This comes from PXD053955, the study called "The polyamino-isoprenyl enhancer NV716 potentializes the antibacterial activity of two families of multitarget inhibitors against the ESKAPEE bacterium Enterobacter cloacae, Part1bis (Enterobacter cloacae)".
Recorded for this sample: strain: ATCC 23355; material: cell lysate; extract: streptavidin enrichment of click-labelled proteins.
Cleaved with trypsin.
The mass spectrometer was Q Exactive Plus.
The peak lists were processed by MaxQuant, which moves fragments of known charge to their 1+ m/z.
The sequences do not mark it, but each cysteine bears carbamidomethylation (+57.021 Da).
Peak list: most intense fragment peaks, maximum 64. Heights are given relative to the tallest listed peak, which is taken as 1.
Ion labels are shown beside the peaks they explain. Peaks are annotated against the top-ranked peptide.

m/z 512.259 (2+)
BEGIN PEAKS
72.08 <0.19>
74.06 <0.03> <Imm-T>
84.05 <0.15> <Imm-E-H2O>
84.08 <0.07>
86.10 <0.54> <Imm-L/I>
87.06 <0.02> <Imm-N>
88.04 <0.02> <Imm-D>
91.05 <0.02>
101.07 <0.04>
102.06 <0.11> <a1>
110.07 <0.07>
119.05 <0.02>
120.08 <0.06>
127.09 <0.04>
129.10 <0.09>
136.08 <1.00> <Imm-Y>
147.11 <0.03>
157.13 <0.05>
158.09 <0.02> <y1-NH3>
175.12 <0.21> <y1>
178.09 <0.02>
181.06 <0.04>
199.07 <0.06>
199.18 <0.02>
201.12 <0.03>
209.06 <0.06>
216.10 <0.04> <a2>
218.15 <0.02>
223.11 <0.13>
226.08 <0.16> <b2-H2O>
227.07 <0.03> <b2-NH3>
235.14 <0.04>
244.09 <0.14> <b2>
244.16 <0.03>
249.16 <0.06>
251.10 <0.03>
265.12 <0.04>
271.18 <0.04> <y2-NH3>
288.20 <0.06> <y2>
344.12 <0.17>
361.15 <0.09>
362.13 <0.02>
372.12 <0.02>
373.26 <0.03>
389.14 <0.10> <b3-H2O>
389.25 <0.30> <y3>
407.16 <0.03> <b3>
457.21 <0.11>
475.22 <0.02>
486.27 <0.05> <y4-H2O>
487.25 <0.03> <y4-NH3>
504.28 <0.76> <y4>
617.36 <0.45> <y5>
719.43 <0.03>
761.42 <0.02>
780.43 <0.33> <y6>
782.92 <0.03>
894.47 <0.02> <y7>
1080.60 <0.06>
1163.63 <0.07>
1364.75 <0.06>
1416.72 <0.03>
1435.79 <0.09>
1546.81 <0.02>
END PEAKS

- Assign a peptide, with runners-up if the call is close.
  ENYLDTLR
Estimated probability: 99%